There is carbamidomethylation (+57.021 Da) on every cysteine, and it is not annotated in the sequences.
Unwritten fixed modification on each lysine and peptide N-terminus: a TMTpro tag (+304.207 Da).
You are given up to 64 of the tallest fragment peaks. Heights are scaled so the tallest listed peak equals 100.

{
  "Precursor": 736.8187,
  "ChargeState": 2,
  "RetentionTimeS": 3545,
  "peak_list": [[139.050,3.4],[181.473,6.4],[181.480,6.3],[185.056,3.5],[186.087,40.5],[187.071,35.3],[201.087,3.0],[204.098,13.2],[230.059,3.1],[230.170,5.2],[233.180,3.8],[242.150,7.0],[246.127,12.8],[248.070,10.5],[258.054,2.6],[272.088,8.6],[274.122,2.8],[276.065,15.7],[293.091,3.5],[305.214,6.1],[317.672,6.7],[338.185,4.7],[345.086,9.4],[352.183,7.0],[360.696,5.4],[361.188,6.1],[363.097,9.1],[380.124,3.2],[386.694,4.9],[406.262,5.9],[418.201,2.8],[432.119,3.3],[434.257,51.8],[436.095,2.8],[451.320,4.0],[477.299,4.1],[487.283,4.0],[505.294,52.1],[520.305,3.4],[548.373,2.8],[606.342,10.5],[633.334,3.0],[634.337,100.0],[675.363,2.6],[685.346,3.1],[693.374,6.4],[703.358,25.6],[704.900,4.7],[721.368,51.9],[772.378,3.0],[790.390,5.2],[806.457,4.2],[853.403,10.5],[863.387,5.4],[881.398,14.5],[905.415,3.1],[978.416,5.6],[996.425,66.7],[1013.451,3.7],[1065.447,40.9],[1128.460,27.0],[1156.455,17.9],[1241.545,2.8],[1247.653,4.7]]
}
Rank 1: EAESCDCLQG 99%
Modified residues: only the fixed ones
Molecular formula: C51[13C]7H94N14[15N]2O24S2
Monoisotopic mass: 1471.6244 Da
Explained intensity: 78%
Peptide ends: one end was not made by the enzyme
Peaks accounted for:
186.087  y2-H2O+
187.071  y2-NH3+
201.087  internal AE
204.098  y2+
230.059  internal SC-H2O
242.150  internal LQ
246.127  internal CL-CO
248.070  internal SC
274.122  internal CL
276.065  internal CD
305.214  cleaved tag
345.086  internal SCD-H2O
363.097  internal SCD
406.262  a1+
434.257  b1+
436.095  internal CDC
477.299  a2+
487.283  b2-H2O+
505.294  b2+
606.342  a3+
634.337  b3+
693.374  a4+
703.358  b4-H2O+
721.368  b4+
853.403  a5+
863.387  b5-H2O+
881.398  b5+
978.416  b6-H2O+
996.425  b6+
1128.460  a7+
1156.455  b7+

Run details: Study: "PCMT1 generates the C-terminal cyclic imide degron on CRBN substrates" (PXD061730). The study covers Homo sapiens and Mus musculus. The sample: run type: fraction series; material: hippocampus; tmt channels: wild type and Crbn knockout mice (4 each); fraction: 14. Digested with trypsin. Precursors were fragmented using HCD; instrument: Orbitrap Eclipse.